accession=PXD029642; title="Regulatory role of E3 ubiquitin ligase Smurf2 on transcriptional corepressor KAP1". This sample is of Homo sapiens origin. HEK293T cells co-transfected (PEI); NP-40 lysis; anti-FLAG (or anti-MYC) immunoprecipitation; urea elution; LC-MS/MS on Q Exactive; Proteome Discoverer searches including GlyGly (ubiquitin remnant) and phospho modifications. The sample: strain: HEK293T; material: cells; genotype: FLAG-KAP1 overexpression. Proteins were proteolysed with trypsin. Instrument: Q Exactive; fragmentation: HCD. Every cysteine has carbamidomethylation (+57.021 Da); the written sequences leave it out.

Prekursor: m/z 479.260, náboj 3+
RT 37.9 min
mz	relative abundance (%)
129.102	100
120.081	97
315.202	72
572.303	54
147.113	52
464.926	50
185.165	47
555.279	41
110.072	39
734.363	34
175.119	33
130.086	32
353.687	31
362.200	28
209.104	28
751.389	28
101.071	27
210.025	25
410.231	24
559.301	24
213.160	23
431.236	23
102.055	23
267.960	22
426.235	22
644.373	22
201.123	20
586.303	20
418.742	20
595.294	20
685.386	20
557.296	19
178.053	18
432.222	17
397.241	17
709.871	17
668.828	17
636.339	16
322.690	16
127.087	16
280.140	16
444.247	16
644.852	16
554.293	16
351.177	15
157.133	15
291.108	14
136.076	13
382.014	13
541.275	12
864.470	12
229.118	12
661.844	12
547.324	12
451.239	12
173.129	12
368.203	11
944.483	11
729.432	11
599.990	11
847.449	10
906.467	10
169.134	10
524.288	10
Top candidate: FK(carb)REFIQEPAK
Confidence: fairly confident, 90%
Modifications: carbamylation on K2 | Explained intensity: 48% | Cleavages seen: 7 of 10 | Organism: Homo sapiens
Annotated peaks: y1 +K at 147.113, y3 +PA at 315.202, y4 +E at 444.247, y5 +Q at 572.303, y6 +I at 685.386, y9^2 +REF at 559.301, y10^2 +K(carb) at 644.852, b5 at 751.389, b6 +I at 864.470, y1-H2O at 129.102, y1-NH3 at 130.086, y2-NH3 at 201.123, y4-H2O at 426.235, y5-H2O at 554.293, y5-NH3 at 555.279, y8-NH3 at 944.483, b4-H2O at 586.303, b5-NH3 at 734.363, b6-NH3 at 847.449, Imm-Q at 101.071, Imm-E at 102.055, Imm-F at 120.081